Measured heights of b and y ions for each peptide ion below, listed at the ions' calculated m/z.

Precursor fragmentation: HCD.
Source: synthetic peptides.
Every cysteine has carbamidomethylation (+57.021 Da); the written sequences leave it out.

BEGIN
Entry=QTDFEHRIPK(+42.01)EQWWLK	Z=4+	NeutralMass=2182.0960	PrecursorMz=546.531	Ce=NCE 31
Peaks
(147.113;989)[y1]  (260.197;839)[y2]  (446.276;619)[y3]  (475.237;90)[b11^3+]  (521.625;90)[y11^3+]  (562.778;999)[b9^2+]
(578.811;190)[y8^2+]  (613.662;180)[y13^3+]  (632.355;729)[y4]  (652.004;220)[y14^3+]  (685.686;240)[y15^3+]  (712.352;460)[b11^2+]
(760.414;260)[y5]  (776.381;200)[b12^2+]  (781.933;480)[y11^2+]  (846.454;250)[y12^2+]  (889.457;320)[y6]  (1156.615;80)[y8]
END

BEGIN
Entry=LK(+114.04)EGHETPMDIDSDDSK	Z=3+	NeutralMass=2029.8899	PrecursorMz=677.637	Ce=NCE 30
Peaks
(147.113;170)[y1]  (234.145;569)[y2]  (340.180;270)[b5^2+]  (349.172;180)[y3]  (356.229;150)[b2]  (404.701;480)[b6^2+]
(455.225;739)[b7^2+]  (464.199;70)[y4]  (485.272;70)[b3]  (503.751;200)[b8^2+]  (551.231;470)[y5]  (561.735;899)[y10^2+]
(569.271;90)[b9^2+]  (612.258;120)[y11^2+]  (626.785;370)[b10^2+]  (666.258;819)[y6]  (679.352;240)[b5]  (779.342;460)[y7]
(808.395;230)[b6]  (838.341;110)[y15^2+]  (894.369;879)[y8]  (909.442;709)[b7]  (959.410;220)[y16^2+]  (1025.409;410)[y9]
(1122.462;999)[y10]  (1223.510;120)[y11]  (1252.563;110)[b10]
END

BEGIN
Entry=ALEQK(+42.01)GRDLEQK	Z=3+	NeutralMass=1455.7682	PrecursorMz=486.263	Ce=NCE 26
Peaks
(147.113;20)[y1]  (185.128;130)[b2]  (275.171;30)[y2]  (314.171;10)[b3]  (423.227;60)[y7^2+]  (508.280;60)[y8^2+]
(517.298;20)[y4]  (572.309;200)[y9^2+]  (636.831;999)[y10^2+]  (693.373;100)[y11^2+]
END